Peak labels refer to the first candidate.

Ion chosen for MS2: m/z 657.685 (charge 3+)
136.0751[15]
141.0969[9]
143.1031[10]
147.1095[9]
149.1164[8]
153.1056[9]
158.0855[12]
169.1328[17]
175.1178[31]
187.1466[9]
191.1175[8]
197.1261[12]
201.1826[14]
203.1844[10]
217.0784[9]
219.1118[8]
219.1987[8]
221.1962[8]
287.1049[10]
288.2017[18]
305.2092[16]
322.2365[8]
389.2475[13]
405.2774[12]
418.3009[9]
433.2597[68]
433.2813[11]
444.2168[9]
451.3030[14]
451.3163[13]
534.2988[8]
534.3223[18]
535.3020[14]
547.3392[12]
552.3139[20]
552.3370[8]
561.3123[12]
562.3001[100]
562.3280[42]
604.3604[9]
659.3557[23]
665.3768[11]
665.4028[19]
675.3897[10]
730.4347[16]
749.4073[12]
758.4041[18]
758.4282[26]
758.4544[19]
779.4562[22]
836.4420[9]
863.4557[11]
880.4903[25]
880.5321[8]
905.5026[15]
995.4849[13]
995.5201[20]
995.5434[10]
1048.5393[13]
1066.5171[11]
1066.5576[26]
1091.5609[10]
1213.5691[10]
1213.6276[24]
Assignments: 175.1178 [y1 +R] | 288.2017 [y2 +L] | 389.2475 [y3 +T] | 552.3139 [y4 +Y] | 665.4028 [y5 +L] | 779.4562 [y6 +N] | 880.4903 [y7 +T] | 995.5201 [y8 +D] | 1066.5576 [y9 +A] | 1213.6276 [y10 +F] | 659.3557 [b3 +[iTRAQ8plex]-QEP] | 758.4282 [b4 +V] | 905.5026 [b5 +F] | 1091.5609 [b7 +AD] | 534.2988 [y4-H2O] | 863.4557 [y7-NH3] | 1048.5393 [y9-H2O] | 405.2774 [a1] | 534.3223 [a2] | 730.4347 [a4] | 136.0751 [imm(Y)]
Matches:
1. [iTRAQ8plex]-QEPVFADTNLYTLR (confident, 99%)
Mods: an iTRAQ 8-plex tag on the N-terminus; Elemental formula: C82[13C]7H139N22[15N]O27; Monoisotopic mass: 1970.0416 Da; Intensity explained: 37%; Protein: [histone H3]-lysine(4) N-trimethyltransferase (SMYD1, A0ABI7VYL6); Location: 339-352; Protein's organism: Felis catus; Observed mass: 1970.033 Da

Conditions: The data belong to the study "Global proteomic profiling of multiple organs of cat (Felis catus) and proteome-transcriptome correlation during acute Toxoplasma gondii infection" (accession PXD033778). The sample was sourced from Felis catus. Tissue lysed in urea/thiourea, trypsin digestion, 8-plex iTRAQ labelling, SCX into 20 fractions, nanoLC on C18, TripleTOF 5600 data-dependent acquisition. The proteins underwent trypsin digestion. Measurements were performed with TripleTOF 5600 as the instrument.